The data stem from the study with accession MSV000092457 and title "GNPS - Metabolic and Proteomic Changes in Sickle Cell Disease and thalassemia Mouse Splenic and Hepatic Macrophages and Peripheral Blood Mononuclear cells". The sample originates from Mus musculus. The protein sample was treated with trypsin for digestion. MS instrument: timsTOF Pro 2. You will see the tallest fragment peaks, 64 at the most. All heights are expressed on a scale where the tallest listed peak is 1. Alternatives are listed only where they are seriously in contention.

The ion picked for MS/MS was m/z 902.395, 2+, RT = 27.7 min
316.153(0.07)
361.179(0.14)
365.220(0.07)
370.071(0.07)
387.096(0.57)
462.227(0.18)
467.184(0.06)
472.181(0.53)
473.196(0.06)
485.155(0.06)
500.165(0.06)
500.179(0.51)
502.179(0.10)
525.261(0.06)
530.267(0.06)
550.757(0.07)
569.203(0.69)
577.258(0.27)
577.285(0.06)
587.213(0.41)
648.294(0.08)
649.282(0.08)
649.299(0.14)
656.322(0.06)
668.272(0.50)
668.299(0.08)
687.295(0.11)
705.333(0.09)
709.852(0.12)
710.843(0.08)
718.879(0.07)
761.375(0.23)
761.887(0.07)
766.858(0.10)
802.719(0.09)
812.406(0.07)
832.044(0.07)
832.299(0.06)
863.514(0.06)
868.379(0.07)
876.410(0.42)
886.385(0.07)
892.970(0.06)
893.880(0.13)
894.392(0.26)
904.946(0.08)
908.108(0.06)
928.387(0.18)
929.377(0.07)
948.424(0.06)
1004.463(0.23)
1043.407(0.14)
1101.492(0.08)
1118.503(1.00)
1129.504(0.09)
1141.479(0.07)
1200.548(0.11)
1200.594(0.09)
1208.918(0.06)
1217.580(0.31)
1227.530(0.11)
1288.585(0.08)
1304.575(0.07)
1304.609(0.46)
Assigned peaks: 361.18 y3; 370.07 b3-NH3; 387.10 b3; 462.23 y4; 500.18 b4; 550.76 y10-H2O^2+; 569.20 b5-H2O; 577.26 y5; 587.21 b5; 648.29 y6; 668.27 b6-H2O; 761.38 y7; 766.86 y14^2+; 876.41 y8; 893.88 prec-NH3^2+; 928.39 b8; 1004.46 y9; 1043.41 b9; 1101.49 y10-NH3; 1118.50 y10; 1200.55 y11-NH3; 1217.58 y11; 1227.53 b11; 1304.61 y12
Candidates, best first:
1. C[Carbamidomethyl]Q[Ammonia-loss]DLSVNQDLADTDAR (confidence 0.90)
Modifications: carbamidomethylation on C1 and ammonia loss on Q2 | Molecular formula: C71H114N22O31S | Calculated mass: 1802.7741 Da | Observed mass: 1802.775 Da